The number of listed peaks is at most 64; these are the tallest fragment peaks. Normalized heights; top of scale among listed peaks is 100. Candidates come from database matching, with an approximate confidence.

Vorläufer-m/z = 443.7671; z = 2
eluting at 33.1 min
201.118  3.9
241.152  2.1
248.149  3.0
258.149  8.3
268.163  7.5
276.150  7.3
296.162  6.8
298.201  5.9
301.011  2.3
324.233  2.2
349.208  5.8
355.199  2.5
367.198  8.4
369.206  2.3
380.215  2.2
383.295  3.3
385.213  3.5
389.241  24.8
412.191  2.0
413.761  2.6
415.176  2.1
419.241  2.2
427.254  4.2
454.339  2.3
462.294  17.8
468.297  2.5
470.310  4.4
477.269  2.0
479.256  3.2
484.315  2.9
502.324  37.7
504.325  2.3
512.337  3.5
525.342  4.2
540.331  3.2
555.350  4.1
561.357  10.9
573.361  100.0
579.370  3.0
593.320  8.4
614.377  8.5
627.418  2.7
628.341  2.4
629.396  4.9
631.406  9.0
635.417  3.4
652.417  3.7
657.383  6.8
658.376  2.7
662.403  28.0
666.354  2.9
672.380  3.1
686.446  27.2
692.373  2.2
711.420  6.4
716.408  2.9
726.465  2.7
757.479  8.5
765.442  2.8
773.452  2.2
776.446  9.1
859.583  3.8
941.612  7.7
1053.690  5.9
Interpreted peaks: 276.150: y2 +EK | 389.241: y3 +L | 502.324: y4 +L | 573.361: y5 +A | 686.446: y6 +L | 757.479: y7 +A | 385.213: b4 | 258.149: y2-18 | 484.315: y4-18 | 555.350: y5-18 | 296.162: b3-18 | 367.198: b4-18 | 427.254: int ALLE
Candidate sequences:
1. EALALLEK [99%]
Mods: none | Molecular formula: C40H71N9O13

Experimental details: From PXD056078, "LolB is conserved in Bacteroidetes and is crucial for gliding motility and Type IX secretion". Source organism: Flavobacterium johnsoniae. Protease for the digest: trypsin. The experiment used timsTOF Pro as its mass spectrometer.